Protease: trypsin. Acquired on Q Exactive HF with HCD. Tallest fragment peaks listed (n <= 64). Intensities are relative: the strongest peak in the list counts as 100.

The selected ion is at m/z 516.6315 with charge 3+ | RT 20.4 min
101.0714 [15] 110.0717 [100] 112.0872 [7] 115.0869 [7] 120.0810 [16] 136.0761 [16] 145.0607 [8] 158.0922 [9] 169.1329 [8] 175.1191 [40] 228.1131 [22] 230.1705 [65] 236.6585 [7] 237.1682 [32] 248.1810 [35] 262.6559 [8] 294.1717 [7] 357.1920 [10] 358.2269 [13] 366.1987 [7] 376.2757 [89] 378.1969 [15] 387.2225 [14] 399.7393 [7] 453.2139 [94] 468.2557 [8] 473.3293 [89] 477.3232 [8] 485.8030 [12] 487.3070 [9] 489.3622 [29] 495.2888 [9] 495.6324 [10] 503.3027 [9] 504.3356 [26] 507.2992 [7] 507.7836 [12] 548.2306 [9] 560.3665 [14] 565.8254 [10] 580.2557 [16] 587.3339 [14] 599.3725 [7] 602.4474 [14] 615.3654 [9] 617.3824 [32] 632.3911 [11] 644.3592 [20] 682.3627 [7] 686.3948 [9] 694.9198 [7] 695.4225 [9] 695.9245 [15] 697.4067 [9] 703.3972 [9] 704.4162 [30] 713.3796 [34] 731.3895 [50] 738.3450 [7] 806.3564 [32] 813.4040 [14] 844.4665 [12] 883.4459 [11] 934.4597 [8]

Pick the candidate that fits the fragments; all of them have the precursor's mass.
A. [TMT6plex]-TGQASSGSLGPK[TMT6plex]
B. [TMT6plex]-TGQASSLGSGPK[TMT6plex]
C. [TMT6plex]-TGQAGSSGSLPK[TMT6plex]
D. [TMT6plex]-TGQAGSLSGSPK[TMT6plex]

Option D: [TMT6plex]-TGQAGSLSGSPK[TMT6plex]. b and y ions matched in the spectrum: 4 for A, 5 for B, 6 for C and 10 for D.

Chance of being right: 99%
Annotation:
101.0714,Q immonium
230.1705,cleaved tag
237.1682,y2++
376.2757,y1
473.3293,y2
560.3665,y3
587.3339,b4
599.3725,y4-H2O
617.3824,y4
644.3592,b5
703.3972,a6
704.4162,y5
713.3796,b6-H2O
731.3895,b6
844.4665,b7